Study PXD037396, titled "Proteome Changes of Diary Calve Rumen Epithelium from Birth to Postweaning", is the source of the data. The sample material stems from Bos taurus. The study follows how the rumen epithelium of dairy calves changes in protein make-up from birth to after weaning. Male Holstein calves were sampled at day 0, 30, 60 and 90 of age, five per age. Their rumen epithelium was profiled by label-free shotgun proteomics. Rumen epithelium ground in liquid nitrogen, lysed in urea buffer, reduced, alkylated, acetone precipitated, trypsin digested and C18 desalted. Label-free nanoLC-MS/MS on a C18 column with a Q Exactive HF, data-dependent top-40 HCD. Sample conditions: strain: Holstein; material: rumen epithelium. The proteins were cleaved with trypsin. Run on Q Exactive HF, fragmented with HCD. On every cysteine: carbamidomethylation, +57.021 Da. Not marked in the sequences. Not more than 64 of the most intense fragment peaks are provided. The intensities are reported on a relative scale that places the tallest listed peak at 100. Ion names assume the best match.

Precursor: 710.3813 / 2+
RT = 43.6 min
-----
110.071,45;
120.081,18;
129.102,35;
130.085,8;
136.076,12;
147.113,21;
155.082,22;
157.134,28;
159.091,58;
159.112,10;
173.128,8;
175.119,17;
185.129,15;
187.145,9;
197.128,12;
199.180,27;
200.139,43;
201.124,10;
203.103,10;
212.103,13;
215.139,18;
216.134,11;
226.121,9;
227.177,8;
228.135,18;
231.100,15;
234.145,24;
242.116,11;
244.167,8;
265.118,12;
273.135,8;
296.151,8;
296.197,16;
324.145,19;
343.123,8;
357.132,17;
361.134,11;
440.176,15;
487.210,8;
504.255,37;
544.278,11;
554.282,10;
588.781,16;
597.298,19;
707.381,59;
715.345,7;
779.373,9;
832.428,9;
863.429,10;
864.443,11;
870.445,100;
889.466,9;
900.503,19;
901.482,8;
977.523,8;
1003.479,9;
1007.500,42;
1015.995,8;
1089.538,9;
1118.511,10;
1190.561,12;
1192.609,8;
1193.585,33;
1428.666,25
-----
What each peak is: y1 +R at 175.119 | y6 at 707.381 | y7 +Y at 870.445 | y8 +H at 1007.500 | y8^2 at 504.255 | y9 +W at 1193.585 | y9^2 at 597.298 | b2 +LI at 227.177 | y9-NH3^2 at 588.781 | a2 at 199.180 | int(SL-CO) at 173.128 | int(SL) at 201.124 | int(WH-CO) at 296.151 | int(WH) at 324.145 | int(WHY) at 487.210 | immonium H at 110.071 | immonium F at 120.081 | immonium Y at 136.076 | immonium W at 159.091
Top hit: LIWHYGFQSLR
Confidence: near certain
Competing matches: none in contention
Calculated monoisotopic mass: 1418.7459 Da | Backbone bonds with an ion: 5 of 10 | Protein match: Prenylcysteine oxidase 1 (PCYOX1, F1N2K1) | Protein's organism: Bos taurus